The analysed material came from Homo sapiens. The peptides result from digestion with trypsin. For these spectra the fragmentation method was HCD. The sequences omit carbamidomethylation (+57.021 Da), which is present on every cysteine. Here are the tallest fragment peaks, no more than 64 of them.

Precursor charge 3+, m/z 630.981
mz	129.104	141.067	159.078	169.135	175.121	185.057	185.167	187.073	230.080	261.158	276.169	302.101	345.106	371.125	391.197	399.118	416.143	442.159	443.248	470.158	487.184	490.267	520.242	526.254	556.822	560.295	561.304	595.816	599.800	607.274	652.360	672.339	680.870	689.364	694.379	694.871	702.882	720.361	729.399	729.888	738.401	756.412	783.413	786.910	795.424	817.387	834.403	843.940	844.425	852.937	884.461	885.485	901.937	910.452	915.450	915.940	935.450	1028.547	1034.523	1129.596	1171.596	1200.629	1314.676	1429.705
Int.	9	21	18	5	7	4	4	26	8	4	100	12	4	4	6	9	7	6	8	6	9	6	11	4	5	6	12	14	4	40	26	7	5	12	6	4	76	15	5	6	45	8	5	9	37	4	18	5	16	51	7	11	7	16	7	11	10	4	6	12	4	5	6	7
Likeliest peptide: ADDNATIRVTNLSEDTR [0.99]
Monoisotopic mass: 1889.9079 Da
Intensity explained: 73%
Backbone bonds with an ion: 16 of 16
Residues the ladder does not order: none
Explained peaks: a2+ = 159.078 | y1+ = 175.121 | b2+ = 187.073 | DN internal = 230.080 | y2+ = 276.169 | b3+ = 302.101 | DDN internal = 345.106 | y3+ = 391.197 | b4-NH3+ = 399.118 | b4+ = 416.143 | b5-NH3+ = 470.158 | b5+ = 487.184 | y4+ = 520.242 | y10++ = 595.816 | y5+ = 607.274 | y11++ = 652.360 | y12++ = 702.882 | y6+ = 720.361 | y13-H2O++ = 729.399 | y13-NH3++ = 729.888 | y13++ = 738.401 | y14-NH3++ = 786.910 | y14++ = 795.424 | y7+ = 834.403 | y15-H2O++ = 843.940 | y15-NH3++ = 844.425 | y15++ = 852.937 | y16-NH3++ = 901.937 | y16++ = 910.452 | y8+ = 935.450 | y9+ = 1034.523